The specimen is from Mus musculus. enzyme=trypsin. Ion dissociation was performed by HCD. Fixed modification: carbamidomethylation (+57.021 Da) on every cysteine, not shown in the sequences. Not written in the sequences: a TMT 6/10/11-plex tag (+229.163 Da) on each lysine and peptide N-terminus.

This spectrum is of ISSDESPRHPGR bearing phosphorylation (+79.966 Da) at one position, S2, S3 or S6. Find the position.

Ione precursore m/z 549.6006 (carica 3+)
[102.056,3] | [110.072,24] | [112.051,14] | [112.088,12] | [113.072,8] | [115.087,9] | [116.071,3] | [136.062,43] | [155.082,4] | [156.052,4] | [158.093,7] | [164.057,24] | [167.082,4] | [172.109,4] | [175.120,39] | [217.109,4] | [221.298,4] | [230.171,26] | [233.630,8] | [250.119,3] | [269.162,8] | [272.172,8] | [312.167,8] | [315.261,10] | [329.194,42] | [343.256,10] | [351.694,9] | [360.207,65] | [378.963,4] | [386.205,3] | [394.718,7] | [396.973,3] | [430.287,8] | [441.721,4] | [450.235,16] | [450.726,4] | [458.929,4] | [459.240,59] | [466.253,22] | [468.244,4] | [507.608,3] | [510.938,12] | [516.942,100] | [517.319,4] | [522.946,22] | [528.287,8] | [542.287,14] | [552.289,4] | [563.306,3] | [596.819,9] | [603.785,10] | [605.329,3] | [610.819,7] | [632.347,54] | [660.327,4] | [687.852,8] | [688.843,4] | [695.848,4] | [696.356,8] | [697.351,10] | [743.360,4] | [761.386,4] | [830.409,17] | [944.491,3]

Modification site S6, peptide ISSDES(ph)PRHPGR. The evidence from b3 at 517.319, b4 at 632.347 and b5 at 761.386 fits S6 and not S3. Localization to S6 is in line with b2 at 430.287, b3 at 517.319 and b4 at 632.347; localization to S2 is not.

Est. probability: 0.99
Ion assignments:
516.942 prec-H3PO4³⁺
360.207 y6²⁺
459.240 y8-H3PO4²⁺
632.347 b4
329.194 y3
175.120 y1
230.171 tag ion
110.072 immonium H
466.253 y4
830.409 b6-H3PO4
542.287 b8-H3PO4²⁺
112.088 immonium R-NH3
603.785 y11-H3PO4²⁺
315.261 a1
343.256 b1
351.694 y6-NH3²⁺
687.852 b11-H3PO4²⁺
312.167 y3-NH3
430.287 b2
233.630 y4²⁺
394.718 y7-H3PO4²⁺
158.093 y1-NH3
610.819 b9-H3PO4²⁺
517.319 b3
761.386 b5
155.082 internal PG
605.329 y5-NH3
102.056 immonium E